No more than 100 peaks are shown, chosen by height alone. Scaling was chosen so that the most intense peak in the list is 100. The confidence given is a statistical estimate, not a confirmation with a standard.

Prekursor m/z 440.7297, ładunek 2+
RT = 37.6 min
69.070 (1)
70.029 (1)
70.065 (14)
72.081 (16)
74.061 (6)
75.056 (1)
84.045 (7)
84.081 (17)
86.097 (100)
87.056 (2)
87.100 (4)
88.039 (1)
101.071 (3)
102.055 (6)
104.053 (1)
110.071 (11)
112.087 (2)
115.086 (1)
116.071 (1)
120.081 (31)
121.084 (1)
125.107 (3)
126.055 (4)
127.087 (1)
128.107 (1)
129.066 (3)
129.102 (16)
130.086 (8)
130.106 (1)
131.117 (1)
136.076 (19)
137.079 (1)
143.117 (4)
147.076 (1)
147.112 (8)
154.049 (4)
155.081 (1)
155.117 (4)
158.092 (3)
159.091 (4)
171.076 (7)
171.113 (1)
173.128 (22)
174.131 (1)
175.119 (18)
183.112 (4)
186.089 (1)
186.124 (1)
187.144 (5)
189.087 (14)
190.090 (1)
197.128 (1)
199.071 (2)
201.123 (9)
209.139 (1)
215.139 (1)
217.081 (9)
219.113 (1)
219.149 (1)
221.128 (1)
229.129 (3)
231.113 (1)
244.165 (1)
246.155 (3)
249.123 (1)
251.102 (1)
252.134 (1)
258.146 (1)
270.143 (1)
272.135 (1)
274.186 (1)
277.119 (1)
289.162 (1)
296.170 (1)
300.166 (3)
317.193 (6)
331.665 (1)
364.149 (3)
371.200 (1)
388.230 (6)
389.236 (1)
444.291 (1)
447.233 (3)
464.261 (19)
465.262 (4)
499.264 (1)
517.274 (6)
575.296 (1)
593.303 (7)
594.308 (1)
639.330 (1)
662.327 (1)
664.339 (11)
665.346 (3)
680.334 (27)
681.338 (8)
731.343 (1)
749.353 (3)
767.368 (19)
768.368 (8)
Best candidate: LSSEFAAR 0.99
PTMs: none | Theoretical neutral mass: 879.4450 Da | Observed mass: 879.445 Da | Stretches of unproven order: none
What each peak is:
175.12 → y1
246.16 → y2
317.19 → y3
464.26 → y4
593.30 → y5
680.33 → y6
767.37 → y7
201.12 → b2
158.09 → y1-NH3
229.13 → y2-NH3
300.17 → y3-NH3
447.23 → y4-NH3
575.30 → y5-H2O
662.33 → y6-H2O
331.67 → y6-H2O++
749.35 → y7-H2O
183.11 → b2-H2O
270.14 → b3-H2O
173.13 → a2
189.09 → internal SE-CO
199.07 → internal SE-H2O
217.08 → internal SE
219.11 → internal FA
249.12 → internal EF-CO
277.12 → internal EF
364.15 → internal SEF
84.05 → immonium E-H2O
86.10 → immonium L/I
102.06 → immonium E
112.09 → immonium R-NH3
120.08 → immonium F
87.10 → immonium L/I isotope
121.08 → immonium F isotope
174.13 → a2 isotope
190.09 → internal SE-CO isotope
465.26 → y4 isotope
594.31 → y5 isotope
681.34 → y6 isotope
768.37 → y7 isotope

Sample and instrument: Organism of origin: Mytilus edulis. Experimental condition: material: digestive gland mitochondria; extract: phosphoprotein enrichment; treatment: normoxic control. Digestion of the proteins employed trypsin. Spectra from Q Exactive.